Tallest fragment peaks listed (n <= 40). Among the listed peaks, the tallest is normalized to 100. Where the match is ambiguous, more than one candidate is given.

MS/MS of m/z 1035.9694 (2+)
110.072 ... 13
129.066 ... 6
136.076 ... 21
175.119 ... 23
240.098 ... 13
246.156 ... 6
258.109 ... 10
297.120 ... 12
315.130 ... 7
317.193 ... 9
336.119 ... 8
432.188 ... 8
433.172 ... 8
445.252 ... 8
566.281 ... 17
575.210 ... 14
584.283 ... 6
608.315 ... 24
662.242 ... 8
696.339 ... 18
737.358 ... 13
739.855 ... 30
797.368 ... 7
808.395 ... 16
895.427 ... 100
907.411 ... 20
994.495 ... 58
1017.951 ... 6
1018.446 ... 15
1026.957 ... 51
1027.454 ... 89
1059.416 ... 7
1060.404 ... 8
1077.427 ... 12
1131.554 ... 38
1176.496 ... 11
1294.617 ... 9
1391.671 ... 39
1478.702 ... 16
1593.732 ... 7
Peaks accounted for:
ion	m/z
immonium H	110.072
immonium Y	136.076
y1	175.119
b2-H2O	240.098
y2	246.156
b2	258.109
b3-H2O	297.120
b3	315.130
y3	317.193
internal GYD	336.119
y4	445.252
y10 2+	566.281
b5-H2O	575.210
internal PYHVS	584.283
y5	608.315
b6-H2O	662.242
y12 2+	696.339
y6	737.358
y13 2+	739.855
y14 2+	797.368
y7	808.395
y8	895.427
y16 2+	907.411
y9	994.495
precursor-H2O 2+	1026.957
precursor-NH3 2+	1027.454
b9-H2O	1059.416
b9-NH3	1060.404
b9	1077.427
y10	1131.554
b10	1176.496
y11	1294.617
y12	1391.671
y13	1478.702
y14	1593.732
Suggested sequence: QQ[Deamidated]GYDSPYHVSAEYQAAR
Reliability: 50%
Runners-up: Q[Deamidated]QGYDSPYHVSAEYQAAR (prob. 50%)
Too few site-determining ions to place the modification firmly.

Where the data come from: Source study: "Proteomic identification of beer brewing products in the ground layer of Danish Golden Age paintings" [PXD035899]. Protein digestion was performed with trypsin. Instrument: Q Exactive HF; fragmentation: HCD.